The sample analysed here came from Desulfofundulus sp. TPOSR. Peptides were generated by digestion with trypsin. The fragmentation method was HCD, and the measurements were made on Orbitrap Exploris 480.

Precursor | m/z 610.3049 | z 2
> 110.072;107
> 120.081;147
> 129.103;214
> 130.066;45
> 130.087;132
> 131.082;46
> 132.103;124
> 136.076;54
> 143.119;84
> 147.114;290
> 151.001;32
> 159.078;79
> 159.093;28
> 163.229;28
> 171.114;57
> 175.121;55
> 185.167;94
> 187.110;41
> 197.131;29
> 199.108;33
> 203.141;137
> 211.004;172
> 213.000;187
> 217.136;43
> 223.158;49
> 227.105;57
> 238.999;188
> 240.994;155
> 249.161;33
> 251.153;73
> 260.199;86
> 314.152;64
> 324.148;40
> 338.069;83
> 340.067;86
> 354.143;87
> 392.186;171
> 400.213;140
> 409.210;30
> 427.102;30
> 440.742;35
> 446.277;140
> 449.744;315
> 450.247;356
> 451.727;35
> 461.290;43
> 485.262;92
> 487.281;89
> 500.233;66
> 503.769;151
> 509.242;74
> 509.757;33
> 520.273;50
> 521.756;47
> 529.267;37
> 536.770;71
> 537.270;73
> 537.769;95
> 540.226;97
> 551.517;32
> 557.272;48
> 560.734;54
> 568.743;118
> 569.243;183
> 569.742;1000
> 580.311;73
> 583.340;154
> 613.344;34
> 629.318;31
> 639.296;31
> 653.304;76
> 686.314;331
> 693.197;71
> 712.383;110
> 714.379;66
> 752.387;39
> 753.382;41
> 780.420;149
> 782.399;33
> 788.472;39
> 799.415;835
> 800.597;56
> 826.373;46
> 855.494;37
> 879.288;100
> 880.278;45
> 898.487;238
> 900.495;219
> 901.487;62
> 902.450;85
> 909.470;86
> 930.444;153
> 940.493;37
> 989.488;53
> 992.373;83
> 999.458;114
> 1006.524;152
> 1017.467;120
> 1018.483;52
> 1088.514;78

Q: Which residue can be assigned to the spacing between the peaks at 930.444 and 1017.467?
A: It works out to 87.023, which fits serine (S) (residue mass 87.032).

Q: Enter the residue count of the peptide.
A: A total of 11 residues.

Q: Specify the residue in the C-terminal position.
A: L/I (leucine or isoleucine).

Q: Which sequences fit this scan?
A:
* VARDDEPFSAL (prob. 0.99)

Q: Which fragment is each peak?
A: 120.081 immonium F; 132.103 y1; 143.119 a2; 171.114 b2; 203.141 y2; 392.186 b7^2+; 500.233 b9-H2O^2+; 509.242 b9^2+; 557.272 b5; 686.314 b6; 902.450 a8; 930.444 b8; 999.458 b9-H2O; 1017.467 b9; 1088.514 b10

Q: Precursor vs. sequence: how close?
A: The theoretical value, m/z 610.3013, yields a relative error of +5.9 ppm.

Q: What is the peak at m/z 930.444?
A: For m/z 930.444, the assignment is b8: the first 8 residues (VARDDEPF), charge 1+.

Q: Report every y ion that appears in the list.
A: y1 and y2.

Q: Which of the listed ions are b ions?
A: b2, b5, b6, b7, b8, b9 and b10.